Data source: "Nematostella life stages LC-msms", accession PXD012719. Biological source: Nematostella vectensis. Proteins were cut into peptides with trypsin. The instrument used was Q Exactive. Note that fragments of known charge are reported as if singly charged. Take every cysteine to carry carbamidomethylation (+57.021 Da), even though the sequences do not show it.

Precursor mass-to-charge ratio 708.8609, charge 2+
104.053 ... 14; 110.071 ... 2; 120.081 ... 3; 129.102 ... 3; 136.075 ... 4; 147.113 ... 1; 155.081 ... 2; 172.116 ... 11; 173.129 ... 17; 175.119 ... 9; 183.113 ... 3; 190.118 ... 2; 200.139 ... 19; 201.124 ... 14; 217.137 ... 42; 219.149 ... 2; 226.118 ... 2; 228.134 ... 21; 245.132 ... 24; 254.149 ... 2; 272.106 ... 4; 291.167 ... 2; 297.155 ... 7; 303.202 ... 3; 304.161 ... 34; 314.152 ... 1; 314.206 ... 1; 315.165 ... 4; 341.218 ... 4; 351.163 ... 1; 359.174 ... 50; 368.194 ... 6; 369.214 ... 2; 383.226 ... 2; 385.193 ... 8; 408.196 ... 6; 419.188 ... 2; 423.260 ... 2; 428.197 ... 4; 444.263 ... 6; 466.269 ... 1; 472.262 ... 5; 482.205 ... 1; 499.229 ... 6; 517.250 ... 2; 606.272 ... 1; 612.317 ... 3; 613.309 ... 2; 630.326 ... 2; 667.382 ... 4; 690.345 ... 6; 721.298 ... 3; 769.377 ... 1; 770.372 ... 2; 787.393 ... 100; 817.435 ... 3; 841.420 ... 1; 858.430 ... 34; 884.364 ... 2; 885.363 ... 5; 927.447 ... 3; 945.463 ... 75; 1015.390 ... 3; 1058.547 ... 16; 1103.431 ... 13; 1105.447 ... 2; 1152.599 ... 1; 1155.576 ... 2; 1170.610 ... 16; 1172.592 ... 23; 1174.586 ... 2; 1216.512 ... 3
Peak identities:
  175.119 y1
  304.161 y2
  419.188 y3
  690.345 y6
  787.393 y7
  858.430 y8
  945.463 y9
  1058.547 y10
  1172.592 y11
  245.132 b2
  359.174 b3
  472.262 b4
  630.326 b6
  769.377 y7-H2O
  770.372 y7-NH3
  385.193 y7-H2O++
  927.447 y9-H2O
  612.317 b6-H2O
  217.137 a2
  444.263 a4
  155.081 int PG
  173.129 int LS-CO
  183.113 int LS-H2O
  200.139 int IN-CO
  201.124 int LS
  226.118 int APG
  228.134 int IN
  297.155 int NLS-H2O
  315.165 int NLS
  341.218 int INL
  369.214 int LSAP
  104.053 immonium M
Candidate sequences:
#1 MINLSAPGTIDER (very strong, 99%)
Modifications: none
Molecular formula: C59H101N17O21S
Error: -0.4 ppm
Neutral mass: 1415.707 Da